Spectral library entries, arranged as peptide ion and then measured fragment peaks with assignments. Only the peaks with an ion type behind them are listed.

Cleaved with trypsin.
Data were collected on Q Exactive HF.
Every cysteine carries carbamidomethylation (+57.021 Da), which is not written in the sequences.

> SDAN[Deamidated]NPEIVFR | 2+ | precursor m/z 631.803
MZ 102.055 INT 89 imm(E)
MZ 120.081 INT 450 imm(F)
MZ 159.077 INT 100 internal DA-CO
MZ 175.072 INT 135 a2
MZ 175.119 INT 376 y1
MZ 187.071 INT 141 internal DA
MZ 203.066 INT 370 b2
MZ 227.103 INT 92 internal PE
MZ 256.092 INT 160 b3-H2O
MZ 274.103 INT 189 b3
MZ 322.187 INT 152 y2
MZ 380.722 INT 134 y6++
MZ 389.130 INT 115 b4
MZ 421.260 INT 167 y3
MZ 534.344 INT 178 y4
MZ 663.386 INT 119 y5
MZ 760.437 INT 999 y6
MZ 874.480 INT 233 y7
MZ 989.507 INT 164 y8
MZ 1060.547 INT 96 y9
Match confidence: secure, 99%